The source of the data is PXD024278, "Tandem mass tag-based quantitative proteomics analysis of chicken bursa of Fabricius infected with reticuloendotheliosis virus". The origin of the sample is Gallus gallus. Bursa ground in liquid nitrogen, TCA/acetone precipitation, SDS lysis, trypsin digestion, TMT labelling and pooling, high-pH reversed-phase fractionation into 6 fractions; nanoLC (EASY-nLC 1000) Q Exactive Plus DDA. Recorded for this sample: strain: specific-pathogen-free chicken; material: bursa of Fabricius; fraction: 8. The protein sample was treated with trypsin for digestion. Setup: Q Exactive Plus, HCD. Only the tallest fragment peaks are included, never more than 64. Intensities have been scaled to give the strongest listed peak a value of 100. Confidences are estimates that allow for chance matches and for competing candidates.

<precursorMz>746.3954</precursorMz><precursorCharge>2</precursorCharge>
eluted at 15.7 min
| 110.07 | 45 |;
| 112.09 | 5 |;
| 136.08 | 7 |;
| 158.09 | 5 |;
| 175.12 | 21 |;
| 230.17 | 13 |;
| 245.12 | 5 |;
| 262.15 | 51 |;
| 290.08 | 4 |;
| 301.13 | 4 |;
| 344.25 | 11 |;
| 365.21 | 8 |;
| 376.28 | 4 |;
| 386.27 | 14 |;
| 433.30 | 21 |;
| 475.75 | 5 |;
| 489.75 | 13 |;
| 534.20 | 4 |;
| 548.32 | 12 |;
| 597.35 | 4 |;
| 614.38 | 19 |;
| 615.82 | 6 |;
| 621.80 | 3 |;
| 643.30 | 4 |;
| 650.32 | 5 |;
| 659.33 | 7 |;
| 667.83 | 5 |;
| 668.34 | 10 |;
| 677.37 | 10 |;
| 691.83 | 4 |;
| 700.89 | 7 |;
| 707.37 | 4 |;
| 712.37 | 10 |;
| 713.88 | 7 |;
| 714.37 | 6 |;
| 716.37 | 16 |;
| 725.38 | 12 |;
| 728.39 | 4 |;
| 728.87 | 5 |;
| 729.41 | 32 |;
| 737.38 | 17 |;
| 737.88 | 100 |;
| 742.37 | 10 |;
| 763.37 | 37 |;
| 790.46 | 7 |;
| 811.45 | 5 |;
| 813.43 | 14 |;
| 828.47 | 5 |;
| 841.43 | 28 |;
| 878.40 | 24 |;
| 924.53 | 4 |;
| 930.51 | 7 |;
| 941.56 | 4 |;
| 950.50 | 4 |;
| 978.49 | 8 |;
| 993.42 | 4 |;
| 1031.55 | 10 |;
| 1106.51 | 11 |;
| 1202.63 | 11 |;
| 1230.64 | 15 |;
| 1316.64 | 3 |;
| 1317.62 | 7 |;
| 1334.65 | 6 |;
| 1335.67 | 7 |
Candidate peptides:
* (+229.16)-RIDDVIC(+57.02)ESR: 0.99
Calculated mass: 1490.7714 Da
Precursor mass error: +3.2 ppm
Matched intensity: 56%
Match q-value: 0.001
Assignments: 112.09 is immonium R-NH3 | 158.09 is y1-NH3+ | 175.12 is y1+ | 230.17 is whole tag | 245.12 is y2-NH3+ | 262.15 is y2+ | 290.08 is internal-C(+57.02)E | 386.27 is b1+ | 534.20 is y4-NH3+ | 597.35 is b3-NH3+ | 614.38 is b3+ | 615.82 is b8++ | 659.33 is b9++ | 712.37 is b4-NH3+ | 729.41 is b4+ | 737.38 is prec-H2O++ | 737.88 is prec-NH3++ | 763.37 is y6+ | 811.45 is b5-NH3+ | 828.47 is b5+ | 878.40 is y7+ | 924.53 is b6-NH3+ | 941.56 is b6+ | 993.42 is y8+ | 1106.51 is y9+ | 1202.63 is a8+ | 1230.64 is b8+